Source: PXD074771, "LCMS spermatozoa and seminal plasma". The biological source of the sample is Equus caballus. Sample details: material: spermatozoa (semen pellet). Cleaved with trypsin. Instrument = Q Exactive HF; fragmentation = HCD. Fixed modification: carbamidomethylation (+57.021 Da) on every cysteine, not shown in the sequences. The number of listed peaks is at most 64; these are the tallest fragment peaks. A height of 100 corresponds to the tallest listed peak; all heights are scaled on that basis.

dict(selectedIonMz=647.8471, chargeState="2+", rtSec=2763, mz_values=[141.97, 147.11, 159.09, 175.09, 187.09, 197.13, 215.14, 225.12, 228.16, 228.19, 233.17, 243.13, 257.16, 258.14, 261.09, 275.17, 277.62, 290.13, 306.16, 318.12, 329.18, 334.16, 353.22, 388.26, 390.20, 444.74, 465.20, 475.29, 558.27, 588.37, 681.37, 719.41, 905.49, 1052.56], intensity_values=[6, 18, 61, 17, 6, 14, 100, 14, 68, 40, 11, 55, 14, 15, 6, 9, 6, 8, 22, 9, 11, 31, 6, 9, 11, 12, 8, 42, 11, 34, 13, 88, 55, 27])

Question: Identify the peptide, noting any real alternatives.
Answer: ELFWMLSLQK
How sure: very high
Competing matches: none in contention

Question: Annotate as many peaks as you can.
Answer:
m/z 147.11: y1+
m/z 159.09: imm W
m/z 215.14: a2+
m/z 225.12: b2-H2O+
m/z 243.13: b2+
m/z 257.16: y2-H2O+
m/z 258.14: y2-NH3+
m/z 275.17: y2+
m/z 306.16: internal FW-CO
m/z 329.18: internal SLQ
m/z 334.16: internal FW
m/z 388.26: y3+
m/z 390.20: b3+
m/z 444.74: y7-NH3++
m/z 475.29: y4+
m/z 558.27: b4-H2O+
m/z 588.37: y5+
m/z 719.41: y6+
m/z 905.49: y7+
m/z 1052.56: y8+

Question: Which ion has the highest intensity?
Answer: Ion: a2+. m/z: 215.14. Corresponds to the first 2 residues (EL), charge 1+, minus CO.